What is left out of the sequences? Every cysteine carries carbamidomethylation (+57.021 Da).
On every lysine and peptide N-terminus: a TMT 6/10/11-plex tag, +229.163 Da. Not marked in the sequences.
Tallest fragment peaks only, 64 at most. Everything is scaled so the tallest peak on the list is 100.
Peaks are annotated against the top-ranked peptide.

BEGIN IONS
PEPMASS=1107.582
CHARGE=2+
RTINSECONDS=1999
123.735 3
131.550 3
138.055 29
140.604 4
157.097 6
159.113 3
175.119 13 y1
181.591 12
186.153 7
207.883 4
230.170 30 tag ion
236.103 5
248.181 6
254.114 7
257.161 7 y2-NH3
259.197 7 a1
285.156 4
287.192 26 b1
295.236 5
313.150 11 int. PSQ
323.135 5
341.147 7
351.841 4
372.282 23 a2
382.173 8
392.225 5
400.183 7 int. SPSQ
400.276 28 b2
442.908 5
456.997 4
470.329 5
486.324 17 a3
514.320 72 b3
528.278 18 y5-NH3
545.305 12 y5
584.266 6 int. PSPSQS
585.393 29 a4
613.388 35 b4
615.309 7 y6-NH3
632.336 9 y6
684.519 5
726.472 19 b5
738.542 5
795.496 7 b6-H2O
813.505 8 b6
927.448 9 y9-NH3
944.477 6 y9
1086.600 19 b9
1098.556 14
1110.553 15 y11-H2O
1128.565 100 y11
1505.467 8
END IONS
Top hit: GLNVLSASDPSPSQSPSSVR (0.99)
PTMs: only the fixed ones
Monoisotopic mass: 2213.1491 Da
Explained intensity: 76%
Backbone bonds with an ion: 11 of 19
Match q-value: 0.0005
Protein match: Pleckstrin homology domain containing A5 (Plekha5, E9PTG5)

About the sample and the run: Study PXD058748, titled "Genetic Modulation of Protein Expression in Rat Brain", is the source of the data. The analysed material came from Rattus norvegicus. The sample: material: whole brain. Digestion: trypsin. Data were collected with HCD fragmentation on Orbitrap Fusion.